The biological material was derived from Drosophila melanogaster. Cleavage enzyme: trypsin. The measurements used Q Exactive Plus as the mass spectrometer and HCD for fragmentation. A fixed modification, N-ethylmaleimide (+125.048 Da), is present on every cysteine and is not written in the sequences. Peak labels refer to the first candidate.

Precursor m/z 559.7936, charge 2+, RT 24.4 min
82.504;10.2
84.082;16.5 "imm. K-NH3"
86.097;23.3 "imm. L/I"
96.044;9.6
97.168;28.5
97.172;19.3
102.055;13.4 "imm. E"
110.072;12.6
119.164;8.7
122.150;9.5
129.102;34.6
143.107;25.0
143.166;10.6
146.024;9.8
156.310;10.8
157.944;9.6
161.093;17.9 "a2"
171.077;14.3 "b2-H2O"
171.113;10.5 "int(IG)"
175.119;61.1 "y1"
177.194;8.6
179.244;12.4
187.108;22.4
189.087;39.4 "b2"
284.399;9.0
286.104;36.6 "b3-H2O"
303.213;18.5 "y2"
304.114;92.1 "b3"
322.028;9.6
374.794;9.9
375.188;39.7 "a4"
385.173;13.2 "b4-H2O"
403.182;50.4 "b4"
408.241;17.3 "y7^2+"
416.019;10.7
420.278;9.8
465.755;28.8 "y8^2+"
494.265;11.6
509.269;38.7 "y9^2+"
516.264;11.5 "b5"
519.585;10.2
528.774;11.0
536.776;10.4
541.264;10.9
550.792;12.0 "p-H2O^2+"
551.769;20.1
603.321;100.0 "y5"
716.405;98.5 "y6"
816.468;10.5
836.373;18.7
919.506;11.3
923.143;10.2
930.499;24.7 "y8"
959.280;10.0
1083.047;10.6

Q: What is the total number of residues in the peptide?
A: Residue count: 10.

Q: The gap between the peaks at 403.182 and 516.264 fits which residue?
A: Observed 113.082, residue mass 113.084, matched to leucine or isoleucine (L/I).

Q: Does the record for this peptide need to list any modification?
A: Negative.

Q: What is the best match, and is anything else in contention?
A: TSDVIGNEKR (prob. 99%)

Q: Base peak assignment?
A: m/z 603.321 is y5: the last 5 residues (GNEKR), charge 1+.

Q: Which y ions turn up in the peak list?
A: y1, y2, y5, y6, y7, y8 and y9.

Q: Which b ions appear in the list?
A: b2, b3, b4 and b5.

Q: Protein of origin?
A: Putative guanine nucleotide exchange factor RhoGEF2 (RhoGEF2, O44113), residues 1227 to 1236 (shared; other genes: 1).